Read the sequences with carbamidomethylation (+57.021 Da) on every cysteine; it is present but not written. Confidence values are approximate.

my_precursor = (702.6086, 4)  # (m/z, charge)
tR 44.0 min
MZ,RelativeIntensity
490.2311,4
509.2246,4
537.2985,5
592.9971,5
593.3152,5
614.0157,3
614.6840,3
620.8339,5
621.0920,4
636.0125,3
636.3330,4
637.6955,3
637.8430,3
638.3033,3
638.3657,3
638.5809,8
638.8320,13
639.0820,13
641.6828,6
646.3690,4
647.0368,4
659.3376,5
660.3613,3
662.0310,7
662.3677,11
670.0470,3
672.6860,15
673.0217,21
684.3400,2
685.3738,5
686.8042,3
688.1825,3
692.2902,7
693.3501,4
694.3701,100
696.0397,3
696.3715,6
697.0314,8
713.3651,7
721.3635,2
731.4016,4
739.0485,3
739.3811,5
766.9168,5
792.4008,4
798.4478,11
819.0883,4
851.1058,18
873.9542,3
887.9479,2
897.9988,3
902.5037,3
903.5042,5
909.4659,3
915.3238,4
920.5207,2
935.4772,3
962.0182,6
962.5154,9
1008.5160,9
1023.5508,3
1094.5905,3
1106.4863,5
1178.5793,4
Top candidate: AGGAPPAAAGAPADEAAAAEAGAGAGGKRPHVL
Match confidence: 60%
Could also be: none of these (prob. 40%)
Neutral mass: 2806.405 Da
Assignments:
* 660.3613 = y14(2+)
* 731.4016 = y16(2+)
* 766.9168 = y17(2+)
* 1008.5160 = y22(2+)
* 672.6860 = y22(3+)
* 696.3715 = y23(3+)
* 739.0485 = y25(3+)
* 851.1058 = y29(3+)
* 593.3152 = b8
* 721.3635 = b10
* 792.4008 = b11
* 673.0217 = y22(3+) M+1
* 739.3811 = y25(3+) M+1

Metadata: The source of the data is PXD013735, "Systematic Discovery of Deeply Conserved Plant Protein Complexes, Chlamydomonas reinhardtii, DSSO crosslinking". The sample originates from Chlamydomonas reinhardtii. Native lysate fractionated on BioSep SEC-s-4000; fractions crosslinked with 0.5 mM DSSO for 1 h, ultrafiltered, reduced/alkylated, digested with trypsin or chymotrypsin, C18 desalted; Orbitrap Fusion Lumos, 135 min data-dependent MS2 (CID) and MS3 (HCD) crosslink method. Conditions of this sample: run type: fraction series; strain: UTEX 90; material: whole-cell native extract; treatment: DSSO crosslinking (0.5 mM, 1 hour); extract: size exclusion chromatography fraction of native extract; fraction: SEC fraction 14. Proteins were subjected to digestion with chymotrypsin. The spectra come from Orbitrap Fusion Lumos, and fragmentation was by CID.